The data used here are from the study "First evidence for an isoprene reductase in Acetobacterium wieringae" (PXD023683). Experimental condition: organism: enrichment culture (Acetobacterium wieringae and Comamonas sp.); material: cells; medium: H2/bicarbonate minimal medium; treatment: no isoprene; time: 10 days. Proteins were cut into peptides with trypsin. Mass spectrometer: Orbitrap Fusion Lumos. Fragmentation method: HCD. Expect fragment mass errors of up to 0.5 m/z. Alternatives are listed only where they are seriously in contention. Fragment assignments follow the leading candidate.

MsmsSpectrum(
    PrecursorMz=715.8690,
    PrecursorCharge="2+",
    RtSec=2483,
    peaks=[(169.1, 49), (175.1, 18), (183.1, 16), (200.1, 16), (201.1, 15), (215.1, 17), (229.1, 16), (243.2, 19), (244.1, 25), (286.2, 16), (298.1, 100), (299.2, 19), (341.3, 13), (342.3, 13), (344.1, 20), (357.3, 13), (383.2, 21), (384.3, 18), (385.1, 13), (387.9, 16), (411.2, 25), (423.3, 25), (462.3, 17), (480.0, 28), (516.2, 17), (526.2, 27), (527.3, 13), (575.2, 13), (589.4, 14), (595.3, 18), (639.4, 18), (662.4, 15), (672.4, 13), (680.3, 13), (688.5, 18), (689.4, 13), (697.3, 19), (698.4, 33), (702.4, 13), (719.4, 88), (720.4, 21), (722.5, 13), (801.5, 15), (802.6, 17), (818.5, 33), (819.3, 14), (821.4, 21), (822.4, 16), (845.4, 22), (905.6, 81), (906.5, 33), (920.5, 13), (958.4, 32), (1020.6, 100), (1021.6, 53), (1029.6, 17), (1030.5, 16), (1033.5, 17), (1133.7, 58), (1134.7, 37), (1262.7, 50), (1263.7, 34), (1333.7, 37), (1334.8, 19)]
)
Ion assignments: 1020.6 -> y10, 298.1 -> b3, 719.4 -> y7, 905.6 -> y9, 1133.7 -> y11, 1021.6 -> y10 13C, 1262.7 -> y12, 169.1 -> b2, 1333.7 -> y13, 1134.7 -> y11 13C, 1263.7 -> y12 13C, 906.5 -> y9 13C, 818.5 -> y8, 526.2 -> b5, 411.2 -> b4, 720.4 -> y7 13C, 383.2 -> a4, 1334.8 -> y13 13C, 595.3 -> b6-H2O, 175.1 -> y1, 462.3 -> y4, 662.4 -> y6, 819.3 -> y8 13C, 702.4 -> y7-NH3, 527.3 -> b5 13C
Match: PAEIDSVGSLGVMR 99%
Chemical formula: C60H103N17O21S
Calculated mass: 1429.7235 Da
Explained intensity: 59%
Precursor neutral mass: 1429.723 Da
Peptide ends: one end was not made by the enzyme
Order not shown by the fragments: S9-L10, G11-M13